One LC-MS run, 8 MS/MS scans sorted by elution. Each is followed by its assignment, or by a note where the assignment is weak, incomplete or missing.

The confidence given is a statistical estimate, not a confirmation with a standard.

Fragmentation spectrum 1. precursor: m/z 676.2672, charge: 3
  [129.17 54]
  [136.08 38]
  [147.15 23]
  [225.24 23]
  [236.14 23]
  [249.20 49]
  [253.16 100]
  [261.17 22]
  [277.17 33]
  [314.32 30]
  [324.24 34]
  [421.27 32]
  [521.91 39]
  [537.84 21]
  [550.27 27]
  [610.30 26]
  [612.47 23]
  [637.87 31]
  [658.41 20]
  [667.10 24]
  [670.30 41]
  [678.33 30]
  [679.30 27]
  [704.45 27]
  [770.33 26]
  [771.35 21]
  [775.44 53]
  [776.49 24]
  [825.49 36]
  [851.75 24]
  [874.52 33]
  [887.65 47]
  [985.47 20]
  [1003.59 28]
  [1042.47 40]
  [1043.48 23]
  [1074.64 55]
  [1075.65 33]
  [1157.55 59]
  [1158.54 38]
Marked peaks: 147.15 is y1+ +K | 261.17 is y3+ +GG | 421.27 is y4+ +C[Carbamidomethyl] | 550.27 is y5+ +E | 678.33 is y6+ +K | 825.49 is y7+ +F | 985.47 is y8+ +C[Carbamidomethyl] | 1042.47 is y9+ +G | 521.91 is y9++ | 1157.55 is y10+ +D | 851.75 is y15++ | 887.65 is y16++ +A | 637.87 is y17+++ +H | 253.16 is b2+ +DH | 324.24 is b3+ +A | 610.30 is b6+ +GDN | 770.33 is b7+ +C[Carbamidomethyl] | 129.17 is y1-H2O+ | 236.14 is b2-NH3+ | 874.52 is b15-H2O++ | 225.24 is a2+ | 670.30 is parent-H2O+++ | 1043.48 is y9+ 13C | 1158.54 is y10+ 13C
Rank 1: DHAGDNC[Carbamidomethyl]VDGC[Carbamidomethyl]FKEC[Carbamidomethyl]GGK via the M+1 peak
Confidence in the match: 99%

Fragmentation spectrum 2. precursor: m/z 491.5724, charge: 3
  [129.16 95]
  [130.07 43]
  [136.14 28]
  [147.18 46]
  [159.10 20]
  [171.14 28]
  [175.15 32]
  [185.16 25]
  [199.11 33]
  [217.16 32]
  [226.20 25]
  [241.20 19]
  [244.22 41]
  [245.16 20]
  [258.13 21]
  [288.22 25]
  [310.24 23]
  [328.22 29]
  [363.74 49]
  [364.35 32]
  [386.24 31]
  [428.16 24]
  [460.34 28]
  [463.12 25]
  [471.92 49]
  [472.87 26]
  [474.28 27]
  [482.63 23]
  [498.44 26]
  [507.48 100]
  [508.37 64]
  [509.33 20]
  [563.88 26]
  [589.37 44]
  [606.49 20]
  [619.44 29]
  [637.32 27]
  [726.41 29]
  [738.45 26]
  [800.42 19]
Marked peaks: 175.15 is y1+ +R | 288.22 is y2+ +L | 460.34 is y4+ +TA | 589.37 is y5+ +E | 726.41 is y6+ +H | 363.74 is y6++ | 428.16 is y7++ +E | 471.92 is y8++ +S | 507.48 is y9++ +A | 563.88 is y10++ +L | 217.16 is b2+ +ES | 619.44 is y11-H2O++ | 199.11 is b2-H2O+ | 328.22 is b3-H2O+
Rank 1: ESELASEHETALR via the M+1 peak
Confidence in the match: 99%

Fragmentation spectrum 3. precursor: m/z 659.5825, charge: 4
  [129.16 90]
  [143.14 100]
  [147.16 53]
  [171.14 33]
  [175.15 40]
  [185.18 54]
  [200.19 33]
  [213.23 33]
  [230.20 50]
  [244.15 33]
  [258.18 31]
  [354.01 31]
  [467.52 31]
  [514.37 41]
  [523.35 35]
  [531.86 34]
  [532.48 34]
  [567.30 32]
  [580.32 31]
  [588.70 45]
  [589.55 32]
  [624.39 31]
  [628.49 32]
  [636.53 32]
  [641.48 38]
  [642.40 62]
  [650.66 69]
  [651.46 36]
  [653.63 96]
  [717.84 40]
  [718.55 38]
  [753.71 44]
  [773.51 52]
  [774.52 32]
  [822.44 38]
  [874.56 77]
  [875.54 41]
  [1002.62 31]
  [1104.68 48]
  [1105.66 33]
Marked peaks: 147.16 is y1+ +K | 773.51 is y6+ | 874.56 is y7+ +T | 1002.62 is y8+ +Q | 531.86 is b9++ | 653.63 is b11++ +NE | 717.84 is b12++ +E | 753.71 is b13++ +A | 129.16 is y1-H2O+ | 774.52 is y6+ 13C | 875.54 is y7+ 13C
Rank 1: H[Carbamidomethyl]KIAQVEAQNEEAQQTIEQQQK
Confidence in the match: 25%
Runners-up: [Carbamidomethyl]-HKIAQVEAQNEEAQQTIEQQQK (5%)
Too few site-determining ions to place the modification firmly.

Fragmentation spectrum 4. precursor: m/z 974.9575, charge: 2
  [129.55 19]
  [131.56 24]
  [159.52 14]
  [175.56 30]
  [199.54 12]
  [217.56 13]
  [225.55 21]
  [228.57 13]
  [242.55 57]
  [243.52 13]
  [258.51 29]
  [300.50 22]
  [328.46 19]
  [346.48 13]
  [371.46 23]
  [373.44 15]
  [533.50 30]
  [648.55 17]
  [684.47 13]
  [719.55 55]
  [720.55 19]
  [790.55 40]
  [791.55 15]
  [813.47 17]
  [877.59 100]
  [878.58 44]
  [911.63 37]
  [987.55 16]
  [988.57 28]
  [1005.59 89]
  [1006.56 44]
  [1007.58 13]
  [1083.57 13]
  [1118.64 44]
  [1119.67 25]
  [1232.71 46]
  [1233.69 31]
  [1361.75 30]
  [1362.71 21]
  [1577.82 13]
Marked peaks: 175.56 is y1+ +R | 533.50 is y4+ +NMI | 719.55 is y6+ +GE | 790.55 is y7+ +A | 877.59 is y8+ +S | 1005.59 is y9+ +Q | 1118.64 is y10+ +L | 1232.71 is y11+ +N | 1361.75 is y12+ +E | 1577.82 is y14+ +SE | 242.55 is b2+ +IQ | 371.46 is b3+ +E | 987.55 is y9-H2O+ | 988.57 is y9-NH3+ | 813.47 is b7-NH3+ | 720.55 is y6+ 13C | 791.55 is y7+ 13C | 878.58 is y8+ 13C | 1006.56 is y9+ 13C | 1119.67 is y10+ 13C | 1233.69 is y11+ 13C | 1362.71 is y12+ 13C
Rank 1: IQESEENLQSAGENMIR via the M+1 peak
Confidence in the match: 99%

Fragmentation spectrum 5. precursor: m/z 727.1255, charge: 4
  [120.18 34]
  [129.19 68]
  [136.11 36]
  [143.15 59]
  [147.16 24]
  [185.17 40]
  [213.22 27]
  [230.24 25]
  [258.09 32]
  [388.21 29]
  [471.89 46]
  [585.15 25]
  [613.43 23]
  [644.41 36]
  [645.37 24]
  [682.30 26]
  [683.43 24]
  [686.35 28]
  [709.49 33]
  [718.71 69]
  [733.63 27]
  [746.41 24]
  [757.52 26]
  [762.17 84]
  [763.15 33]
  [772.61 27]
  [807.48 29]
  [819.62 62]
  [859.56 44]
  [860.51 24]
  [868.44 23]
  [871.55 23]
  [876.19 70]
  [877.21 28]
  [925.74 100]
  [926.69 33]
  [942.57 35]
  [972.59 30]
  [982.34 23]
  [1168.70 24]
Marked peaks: 147.16 is y1+ +K | 682.30 is y6+ | 868.44 is y8+ +AD | 733.63 is y13++ | 762.17 is y14++ +G | 819.62 is y15++ +D | 876.19 is y16++ +L | 925.74 is y17++ +V | 982.34 is y18++ +I | 644.41 is b6+ | 757.52 is b7+ +I | 871.55 is b8+ +N | 942.57 is b9+ +A | 471.89 is b9++ | 129.19 is y1-H2O+
Rank 1: IC[Carbamidomethyl]EIAGINAIVLDGPEDQKADVHAVEK via the M+1 peak
Confidence in the match: 99%

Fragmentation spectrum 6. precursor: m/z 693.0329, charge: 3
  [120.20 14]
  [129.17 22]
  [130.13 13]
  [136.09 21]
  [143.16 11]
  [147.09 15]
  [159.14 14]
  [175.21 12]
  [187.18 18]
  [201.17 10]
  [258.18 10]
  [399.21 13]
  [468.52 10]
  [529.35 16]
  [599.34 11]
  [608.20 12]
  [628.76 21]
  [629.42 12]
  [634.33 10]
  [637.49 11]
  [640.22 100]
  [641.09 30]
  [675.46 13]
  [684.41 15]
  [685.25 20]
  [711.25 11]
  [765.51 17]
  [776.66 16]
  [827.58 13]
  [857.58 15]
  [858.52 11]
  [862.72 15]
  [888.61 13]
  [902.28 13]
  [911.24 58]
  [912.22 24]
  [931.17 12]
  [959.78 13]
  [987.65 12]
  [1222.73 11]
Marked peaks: 147.09 is y1+ +K | 637.49 is y5+ | 765.51 is y6+ +K | 468.52 is y8++ +AV | 1222.73 is y11+ +TAD | 776.66 is y14++ +SLE | 862.72 is y16++ +AT | 911.24 is y17++ +P | 959.78 is y18++ +P | 640.22 is y18+++ | 159.14 is b2+ +TG | 129.17 is y1-H2O+ | 258.18 is y2-H2O+ | 120.20 is imm. F
Rank 1: TGPPATSLETADAVKTFLEK via the M+1 peak
Confidence in the match: 99%

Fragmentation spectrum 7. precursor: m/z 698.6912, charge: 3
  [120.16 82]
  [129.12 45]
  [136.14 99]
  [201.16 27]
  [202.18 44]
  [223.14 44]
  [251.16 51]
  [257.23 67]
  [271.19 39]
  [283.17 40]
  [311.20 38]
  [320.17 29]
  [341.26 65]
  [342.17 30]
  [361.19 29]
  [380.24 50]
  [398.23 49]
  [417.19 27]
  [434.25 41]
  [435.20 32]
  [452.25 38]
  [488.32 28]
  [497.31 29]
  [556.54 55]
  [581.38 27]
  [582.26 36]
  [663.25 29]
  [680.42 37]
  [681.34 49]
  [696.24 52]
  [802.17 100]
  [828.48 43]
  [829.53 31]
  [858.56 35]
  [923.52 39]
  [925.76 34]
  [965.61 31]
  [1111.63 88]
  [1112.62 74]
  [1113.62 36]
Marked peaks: 341.26 is y3+ +PPK | 828.48 is y7+ | 923.52 is b8+ | 925.76 is b16++ | 129.12 is y1-H2O+ | 320.17 is a3+ | 120.16 is imm. F | 136.14 is imm. Y
Rank 1: SPYADLLYEVNPDFKPPK via the M+1 peak
Confidence in the match: 30%

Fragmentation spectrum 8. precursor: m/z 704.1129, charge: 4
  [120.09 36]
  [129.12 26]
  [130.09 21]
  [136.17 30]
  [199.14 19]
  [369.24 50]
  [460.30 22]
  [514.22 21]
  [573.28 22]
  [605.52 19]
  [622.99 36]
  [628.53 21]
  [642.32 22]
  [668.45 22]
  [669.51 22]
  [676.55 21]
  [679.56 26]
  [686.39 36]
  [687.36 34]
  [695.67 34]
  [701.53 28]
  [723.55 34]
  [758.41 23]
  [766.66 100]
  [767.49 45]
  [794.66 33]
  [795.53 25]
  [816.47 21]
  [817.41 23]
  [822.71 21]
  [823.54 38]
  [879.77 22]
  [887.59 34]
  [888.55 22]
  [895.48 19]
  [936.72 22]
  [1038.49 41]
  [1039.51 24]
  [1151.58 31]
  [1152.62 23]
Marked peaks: 460.30 is y4+ | 573.28 is y5+ +L | 701.53 is y6+ +K | 816.47 is y7+ +D | 887.59 is y8+ +A | 622.99 is y11++ +DEL | 679.56 is y12++ +L | 766.66 is y14++ +SS | 879.77 is y16++ +LL | 936.72 is y17++ +N | 642.32 is b11++ | 1038.49 is b9-H2O+ | 1151.58 is b10-H2O+ | 676.55 is b12-H2O++ | 136.17 is imm. Y | 888.55 is y8+ 13C | 1039.51 is b9-H2O+ 13C
Rank 1: EN[Deamidated]GIQYHVNLLSSLDELADKLGVER
Confidence in the match: 75%
Runners-up: ENGIQYHVN[Deamidated]LLSSLDELADKLGVER (10%)

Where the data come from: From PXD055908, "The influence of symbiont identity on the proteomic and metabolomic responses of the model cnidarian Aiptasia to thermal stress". This sample is of Exaiptasia diaphana origin. Experimental condition: material: host tissue fraction (symbionts removed). The digestion used trypsin. Spectra from Orbitrap Fusion Lumos, fragmentation method HCD. Fragment tolerance: 0.5 m/z.